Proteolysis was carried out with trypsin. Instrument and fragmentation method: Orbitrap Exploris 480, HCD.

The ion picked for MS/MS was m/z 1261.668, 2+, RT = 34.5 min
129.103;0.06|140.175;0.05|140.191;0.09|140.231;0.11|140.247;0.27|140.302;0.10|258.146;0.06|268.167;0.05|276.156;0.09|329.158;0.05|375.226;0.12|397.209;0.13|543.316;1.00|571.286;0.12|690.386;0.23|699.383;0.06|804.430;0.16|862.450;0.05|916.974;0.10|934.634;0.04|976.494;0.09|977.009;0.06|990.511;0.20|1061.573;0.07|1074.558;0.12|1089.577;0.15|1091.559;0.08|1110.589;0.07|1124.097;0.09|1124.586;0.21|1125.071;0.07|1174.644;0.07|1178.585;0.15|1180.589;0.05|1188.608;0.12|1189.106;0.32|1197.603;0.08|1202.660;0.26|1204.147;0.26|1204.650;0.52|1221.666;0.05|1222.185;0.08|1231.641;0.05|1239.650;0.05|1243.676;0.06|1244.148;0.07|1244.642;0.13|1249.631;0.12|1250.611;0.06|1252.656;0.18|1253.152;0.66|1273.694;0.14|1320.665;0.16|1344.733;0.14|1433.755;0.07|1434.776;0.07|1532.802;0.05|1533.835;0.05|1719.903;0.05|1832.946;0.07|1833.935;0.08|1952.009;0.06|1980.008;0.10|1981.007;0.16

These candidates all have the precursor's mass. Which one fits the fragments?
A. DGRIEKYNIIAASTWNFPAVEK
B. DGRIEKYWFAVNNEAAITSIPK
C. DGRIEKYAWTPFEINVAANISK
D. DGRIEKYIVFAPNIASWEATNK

A, i.e. DGRIEKYNIIAASTWNFPAVEK. Count the b and y ions that match: 28 for A, 7 for B, 7 for C and 8 for D.

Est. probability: 0.99
Fragment ions:
129.103 → y(1)-H2O
258.146 → y(2)-H2O
268.167 → int(PAV)
276.156 → y(2)
329.158 → b(3)
375.226 → y(3)
397.209 → int(PAVE)
543.316 → y(5)
571.286 → b(5)
690.386 → y(6)
699.383 → b(6)
804.430 → y(7)
862.450 → b(7)
916.974 → b(16)++
976.494 → b(8)
990.511 → y(8)
1061.573 → a(9)
1074.558 → b(19)++
1089.577 → b(9)
1091.559 → y(9)
1124.097 → b(20)++
1178.585 → y(10)
1188.608 → b(21)++
1189.106 → b(21)++ iso1
1202.660 → b(10)
1204.147 → y(21)++
1204.650 → y(21)++ iso1
1249.631 → y(11)
1252.656 → precursor-H2O++
1253.152 → precursor-NH3++
1273.694 → b(11)
1320.665 → y(12)
1344.733 → b(12)
1433.755 → y(13)
1532.802 → b(14)
1832.946 → b(16)
1833.935 → b(16) iso1
1952.009 → a(17)
1980.008 → b(17)
1981.007 → b(17) iso1